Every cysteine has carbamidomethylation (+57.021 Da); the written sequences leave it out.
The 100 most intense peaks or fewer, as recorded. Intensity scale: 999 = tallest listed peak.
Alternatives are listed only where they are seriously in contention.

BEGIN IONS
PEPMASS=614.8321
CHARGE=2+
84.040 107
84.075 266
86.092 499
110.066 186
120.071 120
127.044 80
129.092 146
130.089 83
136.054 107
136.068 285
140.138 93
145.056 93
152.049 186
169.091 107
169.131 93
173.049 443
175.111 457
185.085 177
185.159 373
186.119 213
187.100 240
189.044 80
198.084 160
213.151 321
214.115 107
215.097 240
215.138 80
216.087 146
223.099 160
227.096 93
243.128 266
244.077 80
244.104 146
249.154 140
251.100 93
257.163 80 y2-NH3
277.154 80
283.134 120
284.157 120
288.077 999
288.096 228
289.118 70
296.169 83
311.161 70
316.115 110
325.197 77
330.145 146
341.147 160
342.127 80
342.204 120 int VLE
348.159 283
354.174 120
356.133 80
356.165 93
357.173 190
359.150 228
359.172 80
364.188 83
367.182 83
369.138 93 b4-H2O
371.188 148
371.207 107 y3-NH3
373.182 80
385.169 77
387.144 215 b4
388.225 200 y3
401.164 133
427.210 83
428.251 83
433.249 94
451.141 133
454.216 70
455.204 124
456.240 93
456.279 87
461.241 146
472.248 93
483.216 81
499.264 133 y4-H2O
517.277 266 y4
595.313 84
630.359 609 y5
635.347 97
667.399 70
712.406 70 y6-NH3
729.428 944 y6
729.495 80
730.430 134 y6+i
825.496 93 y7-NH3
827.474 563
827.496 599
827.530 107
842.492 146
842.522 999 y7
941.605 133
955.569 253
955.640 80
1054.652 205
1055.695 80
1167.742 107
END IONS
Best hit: DGDVLVLENVR - 0.99
Mods: none
Molecular formula: C52H89N15O19
Error: +3.0 ppm
Explained intensity: 22%
Bond coverage: 5 of 10
Protein: Phosphoglycerate kinase (pgk, P40924)
Protein positions: 108-118
Taxon: Bacillus subtilis
Neutral mass: 1227.650 Da

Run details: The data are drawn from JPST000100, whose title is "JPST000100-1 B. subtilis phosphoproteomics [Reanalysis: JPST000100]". Sample from Bacillus subtilis. The peptides result from digestion with trypsin. Tandem mass spectra were obtained on TripleTOF 5600.